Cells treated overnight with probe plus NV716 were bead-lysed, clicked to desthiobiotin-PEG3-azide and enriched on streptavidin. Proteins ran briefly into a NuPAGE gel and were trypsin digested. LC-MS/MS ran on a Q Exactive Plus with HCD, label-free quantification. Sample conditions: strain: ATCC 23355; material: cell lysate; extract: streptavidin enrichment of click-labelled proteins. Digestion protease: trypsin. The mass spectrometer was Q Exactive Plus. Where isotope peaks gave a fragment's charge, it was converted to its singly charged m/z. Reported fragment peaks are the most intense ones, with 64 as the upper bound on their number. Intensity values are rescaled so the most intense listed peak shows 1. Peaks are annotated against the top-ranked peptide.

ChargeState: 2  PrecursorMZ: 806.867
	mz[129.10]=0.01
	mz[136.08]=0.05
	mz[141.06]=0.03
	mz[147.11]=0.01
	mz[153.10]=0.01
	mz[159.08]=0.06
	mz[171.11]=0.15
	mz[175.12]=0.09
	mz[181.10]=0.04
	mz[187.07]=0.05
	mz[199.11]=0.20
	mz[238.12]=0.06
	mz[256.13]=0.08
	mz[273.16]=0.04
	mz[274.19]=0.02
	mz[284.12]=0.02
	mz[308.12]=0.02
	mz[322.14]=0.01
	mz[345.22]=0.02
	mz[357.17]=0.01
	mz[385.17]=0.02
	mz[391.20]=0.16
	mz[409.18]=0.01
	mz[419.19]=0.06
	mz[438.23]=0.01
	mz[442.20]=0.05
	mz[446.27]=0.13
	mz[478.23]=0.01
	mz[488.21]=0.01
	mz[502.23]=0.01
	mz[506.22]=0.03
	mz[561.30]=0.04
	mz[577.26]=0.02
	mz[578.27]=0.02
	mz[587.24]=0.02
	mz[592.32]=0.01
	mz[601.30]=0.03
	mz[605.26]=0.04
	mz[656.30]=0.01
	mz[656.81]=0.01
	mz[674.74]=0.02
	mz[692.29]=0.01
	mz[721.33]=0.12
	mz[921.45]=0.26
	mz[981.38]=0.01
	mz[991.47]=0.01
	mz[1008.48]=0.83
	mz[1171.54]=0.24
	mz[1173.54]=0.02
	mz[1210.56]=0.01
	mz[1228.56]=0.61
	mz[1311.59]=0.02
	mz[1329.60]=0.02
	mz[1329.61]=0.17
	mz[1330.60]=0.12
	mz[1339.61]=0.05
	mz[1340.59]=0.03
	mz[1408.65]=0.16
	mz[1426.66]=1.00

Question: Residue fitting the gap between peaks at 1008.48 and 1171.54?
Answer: Measured gap 163.06 versus residue mass 163.06: a match to tyrosine (Y).

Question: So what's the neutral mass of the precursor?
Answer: Applying (m/z − 1.00728) × 2 yields 1611.719 Da.

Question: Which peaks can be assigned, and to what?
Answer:
y1 +R: 175.12
y2 +V: 274.19
y3 +A: 345.22
y4 +T: 446.27
y5 +D: 561.30
y6 +C[Carbamidomethyl]: 721.33
y8 +LS: 921.45
y9 +S: 1008.48
y10 +Y: 1171.54
y11 +G: 1228.56
y12 +T: 1329.61
y13 +P: 1426.66
b2 +GE: 187.07
b3 +P: 284.12
b4 +T: 385.17
b5 +G: 442.20
b6 +Y: 605.26
b7 +S: 692.29
y10-H2O^2+: 577.26
y11-H2O: 1210.56
y12-H2O: 1311.59
y12-H2O^2+: 656.30
y13-H2O: 1408.65
b6-H2O: 587.24
a2: 159.08
a3: 256.13
a4: 357.17
AV internal: 171.11
PT-H2O internal: 181.10
PT internal: 199.11
GYS internal: 308.12
TGY internal: 322.14
TGYS internal: 409.18
PTGY internal: 419.19
PTGYS internal: 506.22
imm. Y: 136.08

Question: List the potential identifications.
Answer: GEPTGYSLSC[Carbamidomethyl]DTAVR
Conf.: firm, 99%
Could also be: none found

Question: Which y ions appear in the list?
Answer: y1, y2, y3, y4, y5, y6, y8, y9, y10, y11, y12 and y13.

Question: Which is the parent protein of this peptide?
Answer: Gfo/Idh/MocA family oxidoreductase (HWQ14_13500, A0A7H8UFD8), residues 335 to 349.